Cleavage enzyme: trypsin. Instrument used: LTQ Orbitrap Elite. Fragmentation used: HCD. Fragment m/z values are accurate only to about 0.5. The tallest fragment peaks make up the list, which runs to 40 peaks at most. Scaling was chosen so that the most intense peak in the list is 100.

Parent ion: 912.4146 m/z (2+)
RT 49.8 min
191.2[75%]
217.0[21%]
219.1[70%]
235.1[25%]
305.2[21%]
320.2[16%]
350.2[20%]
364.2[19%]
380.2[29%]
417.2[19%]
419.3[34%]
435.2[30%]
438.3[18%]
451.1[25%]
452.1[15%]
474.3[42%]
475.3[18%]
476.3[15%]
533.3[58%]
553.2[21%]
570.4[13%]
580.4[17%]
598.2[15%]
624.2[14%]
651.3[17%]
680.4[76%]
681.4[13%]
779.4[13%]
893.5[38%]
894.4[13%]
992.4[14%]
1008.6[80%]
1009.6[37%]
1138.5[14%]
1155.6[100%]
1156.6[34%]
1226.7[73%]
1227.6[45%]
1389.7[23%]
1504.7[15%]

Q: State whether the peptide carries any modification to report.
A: No, none to report.

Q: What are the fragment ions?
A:
305.2  y3
419.3  y4
533.3  y5
680.4  y6
779.4  y7
893.5  y8
1008.6  y9
1155.6  y10
1226.7  y11
1389.7  y12
1504.7  y13
219.1  b2
320.2  b3
435.2  b4
598.2  b5
438.3  y8-H2O++
1138.5  y10-NH3
417.2  b4-H2O
580.4  b5-H2O
651.3  b6-H2O
191.2  a2
570.4  a5
681.4  y6 isotope
894.4  y8 isotope
1009.6  y9 isotope
1156.6  y10 isotope
1227.6  y11 isotope

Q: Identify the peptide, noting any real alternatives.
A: AFTDYAFDNVFNNGTK (firm)